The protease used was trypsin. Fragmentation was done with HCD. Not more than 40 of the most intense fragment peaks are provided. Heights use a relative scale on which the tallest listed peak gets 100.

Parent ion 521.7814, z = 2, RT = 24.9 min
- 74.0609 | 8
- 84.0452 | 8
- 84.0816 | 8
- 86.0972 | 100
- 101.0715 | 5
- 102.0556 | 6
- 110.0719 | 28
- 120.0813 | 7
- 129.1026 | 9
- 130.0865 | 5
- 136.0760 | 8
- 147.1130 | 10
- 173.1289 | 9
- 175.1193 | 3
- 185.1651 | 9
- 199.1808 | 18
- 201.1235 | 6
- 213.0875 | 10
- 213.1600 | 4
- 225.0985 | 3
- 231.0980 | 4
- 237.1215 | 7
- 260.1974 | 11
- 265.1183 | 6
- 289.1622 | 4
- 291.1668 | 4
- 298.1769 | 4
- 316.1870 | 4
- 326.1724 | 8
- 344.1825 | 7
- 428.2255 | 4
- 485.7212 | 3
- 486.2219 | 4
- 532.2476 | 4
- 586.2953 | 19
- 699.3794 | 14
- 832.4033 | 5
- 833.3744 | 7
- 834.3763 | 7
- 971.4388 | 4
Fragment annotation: y1 +K 147.11, y3 +SG 291.17, y4 +H 428.23, y6 +GT 586.30, y7 +I 699.38, b2 +(ac)-TS 231.10, b3 +L 344.18, y1-H2O 129.10, y1-NH3 130.09, b2-H2O 213.09, b3-H2O 326.17, a3 316.19, internal SL-CO 173.13, internal SL 201.12, internal HS 225.10, T immonium 74.06, K-NH3 immonium 84.08, L/I immonium 86.10, H immonium 110.07
Proposed sequence: (ac)-TSLIGTHSGK, 0.99
PTMs: acetylation on the N-terminus
Calculated mass: 1041.5455 Da
Matched intensity: 66%
Backbone bonds with an ion: 6 of 9
Observed mass: 1041.548 Da